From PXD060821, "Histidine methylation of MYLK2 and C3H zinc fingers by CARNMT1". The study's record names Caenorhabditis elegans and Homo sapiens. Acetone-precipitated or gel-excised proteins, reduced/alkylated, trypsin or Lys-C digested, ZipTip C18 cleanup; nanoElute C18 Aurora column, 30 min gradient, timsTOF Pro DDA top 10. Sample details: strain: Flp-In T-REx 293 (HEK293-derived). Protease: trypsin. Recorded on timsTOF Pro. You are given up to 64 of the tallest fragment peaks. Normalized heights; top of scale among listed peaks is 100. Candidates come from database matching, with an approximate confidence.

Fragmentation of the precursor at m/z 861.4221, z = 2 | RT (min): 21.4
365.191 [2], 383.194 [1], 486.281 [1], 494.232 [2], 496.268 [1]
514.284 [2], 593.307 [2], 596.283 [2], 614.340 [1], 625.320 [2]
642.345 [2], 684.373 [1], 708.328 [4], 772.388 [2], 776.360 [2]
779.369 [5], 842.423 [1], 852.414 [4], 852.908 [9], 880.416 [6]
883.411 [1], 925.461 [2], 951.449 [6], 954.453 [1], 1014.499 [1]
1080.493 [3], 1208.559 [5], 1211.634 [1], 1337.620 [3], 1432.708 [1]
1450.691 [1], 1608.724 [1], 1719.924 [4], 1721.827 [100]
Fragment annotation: 365.19 is y2; 494.23 is y3; 593.31 is y4; 708.33 is y5; 779.37 is y6; 880.42 is y7; 951.45 is y8; 1080.49 is y9; 1208.56 is y10; 1337.62 is y11; 1450.69 is y12; 776.36 is y13++; 1608.72 is y14; 514.28 is b5; 642.35 is b6; 842.42 is b8; 1014.50 is b10; 496.27 is b5-H2O; 625.32 is b6-NH3; 925.46 is b9-H2O; 852.41 is prec-H2O++; 852.91 is prec-NH3++; 1721.83 is prec
ID: LGTLEQEATADVEW[+3.9949]R
Confidence: high, 90%
Modifications: oxidation to kynurenine on W14
Formula: C73H116N20O28
Error: +1.7 ppm
Bond coverage: 13 of 14
Precursor neutral mass: 1720.830 Da
Residues whose order the peaks leave open: W14-R15